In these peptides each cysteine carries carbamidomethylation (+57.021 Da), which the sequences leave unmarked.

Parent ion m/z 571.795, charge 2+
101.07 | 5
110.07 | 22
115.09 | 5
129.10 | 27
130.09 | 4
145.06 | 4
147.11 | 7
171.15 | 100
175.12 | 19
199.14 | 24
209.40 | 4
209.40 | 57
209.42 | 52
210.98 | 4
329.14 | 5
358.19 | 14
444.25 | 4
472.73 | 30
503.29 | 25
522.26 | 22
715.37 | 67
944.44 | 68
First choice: VVGGDPDKAER [firm]
PTMs: none | Formula: C47H79N15O18 | Intensity explained: 66% | Cleavages seen: 5 of 10 | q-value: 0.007 | Neutral mass: 1141.575 Da | Residues whose order the peaks leave open: G3-D5, P6-D7, K8-E10
Fragment ions: [(171.15, "a2"), (175.12, "y1"), (199.14, "b2"), (329.14, "internal VGGD"), (358.19, "y6^2"), (472.73, "y9^2"), (503.29, "y4"), (522.26, "y10^2"), (715.37, "y6"), (944.44, "y9")]

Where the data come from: Sampled organism(s): Macrostomum lignano. Experimental condition: strain: DV1; material: tail tissue; extract: deglycosylated. Digestion was done with trypsin. MS/MS on Q Exactive, fragmentation by HCD.